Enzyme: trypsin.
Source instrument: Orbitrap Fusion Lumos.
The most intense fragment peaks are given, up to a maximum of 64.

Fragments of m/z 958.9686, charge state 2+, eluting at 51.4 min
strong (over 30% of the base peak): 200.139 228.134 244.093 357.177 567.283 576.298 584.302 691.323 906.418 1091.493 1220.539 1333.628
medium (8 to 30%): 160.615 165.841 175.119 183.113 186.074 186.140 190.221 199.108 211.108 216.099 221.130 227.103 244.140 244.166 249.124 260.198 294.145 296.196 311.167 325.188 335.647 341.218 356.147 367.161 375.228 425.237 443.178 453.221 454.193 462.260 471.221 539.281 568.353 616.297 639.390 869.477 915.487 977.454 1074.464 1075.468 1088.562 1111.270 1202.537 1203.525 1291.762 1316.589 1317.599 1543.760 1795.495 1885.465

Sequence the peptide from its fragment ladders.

For precursor m/z 958.9686 and charge 2+: neutral mass 1915.923 Da.

y series | from C-terminus | start H2O + H+ (19.018):
y2 260.198: +241.180 = a gap that may be K + L/I (this step gives no order)
y3 375.228: +115.030 = D
y4 462.260: +87.032 = S
y5 576.298: +114.038 = N
y6 691.323: +115.025 = D
y8 906.418: +215.095 = a gap that may be N + T, or Q + S (this step gives no order)
y9 977.454: +71.036 = A
y10 1091.493: +114.039 = N
y11 1220.539: +129.046 = E
y12 1333.628: +113.089 = L/I
MH+ minus the last y ion: 583.30 = unidentified residues

b series from the N-terminal end, starting value H+ (1.007):
b2 228.134: +227.127 = a gap that may be A + R, or L/I + N, or Q + V (this step gives no order)
b3 357.177: +129.043 = E
b4 471.221: +114.044 = N
b5 584.302: +113.081 = L/I

From these steps alone: <gap 227.127>ENLLENA<gap 215.095>DNSD<gap 241.180>. Read L as L or I.

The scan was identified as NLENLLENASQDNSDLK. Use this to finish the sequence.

227.127 Da is NL, whose residues add up to 227.127.
215.095 Da is SQ, whose residues add up to 215.091.
241.180 Da is LK, whose residues add up to 241.179.
The peptide's calculated mass is 1915.912 Da.

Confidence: 0.99
Peaks accounted for: 200.14 a2, 211.11 b2-NH3, 216.10 internal-SQ, 228.13 b2, 244.09 internal-EN, 260.20 y2, 341.22 internal-NLL, 357.18 b3, 375.23 y3, 454.19 b4-NH3, 462.26 y4, 471.22 b4, 567.28 b5-NH3, 576.30 y5, 584.30 b5, 691.32 y6, 906.42 y8, 977.45 y9, 1074.46 y10-NH3, 1075.47 y10-NH3+i, 1091.49 y10, 1202.54 y11-H2O, 1203.53 y11-NH3, 1220.54 y11, 1316.59 y12-NH3, 1317.60 y12-NH3+i, 1333.63 y12